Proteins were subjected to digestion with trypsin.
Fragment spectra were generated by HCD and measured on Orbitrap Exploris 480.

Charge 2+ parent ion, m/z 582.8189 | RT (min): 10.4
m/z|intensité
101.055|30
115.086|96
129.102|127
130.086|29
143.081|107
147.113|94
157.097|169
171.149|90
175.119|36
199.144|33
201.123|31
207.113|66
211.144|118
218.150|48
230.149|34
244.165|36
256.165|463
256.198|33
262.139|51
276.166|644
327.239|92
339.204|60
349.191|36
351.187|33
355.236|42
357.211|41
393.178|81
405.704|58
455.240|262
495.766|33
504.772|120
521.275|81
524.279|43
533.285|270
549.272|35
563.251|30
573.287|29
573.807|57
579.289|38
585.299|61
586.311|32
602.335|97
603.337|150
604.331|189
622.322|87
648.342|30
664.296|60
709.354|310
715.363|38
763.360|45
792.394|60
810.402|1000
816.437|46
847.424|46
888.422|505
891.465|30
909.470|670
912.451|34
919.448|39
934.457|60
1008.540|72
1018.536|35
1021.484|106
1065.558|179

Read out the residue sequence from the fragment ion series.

Taking the precursor at m/z 582.8189 with its charge of 2+, we get a neutral mass of 1163.623 Da.

Take water plus a proton (19.018) as the start and read the y series from the C-terminus:
y1 147.113: +128.095 = K
y2 262.139: +115.026 = D
y3 393.178: +131.039 = M
y4 521.275: +128.097 = K
y5 622.322: +101.047 = T
y6 709.354: +87.032 = S
y7 810.402: +101.048 = T
y8 909.470: +99.068 = V
y9 1008.540: +99.070 = V
y10 1065.558: +57.018 = G
Intact peptide (MH+) less the final y ion: 99.07 = V

b ions read from the N-terminal end; the starting point is a proton (1.007):
b? 157.097: +156.090 = a gap that could be R, or G + V
b? 256.165: +99.068 = V
b? 355.236: +99.071 = V

The matched sequence, VGVVTSTKMDK, has a theoretical mass of 1163.622 Da.

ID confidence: 0.99
Marked peaks: a_2 (129.102); y_1-NH3 (130.086); y_1 (147.113); b_2 (157.097); internal VV-CO (171.149); internal VV (199.144); internal VT (201.123); internal TK (230.149); b_3 (256.165); y_2 (262.139); a_4 (327.239); b_4 (355.236); internal GVVT (357.211); y_3 (393.178); y_7++ (405.704); y_8++ (455.240); y_9-H2O++ (495.766); y_9++ (504.772); y_4 (521.275); y_10-H2O++ (524.279); y_10++ (533.285); parent-H2O++ (573.807); y_5 (622.322); y_6 (709.354); y_7-H2O (792.394); y_7 (810.402); y_8-H2O (891.465); y_8 (909.470); y_9 (1008.540); y_10 (1065.558)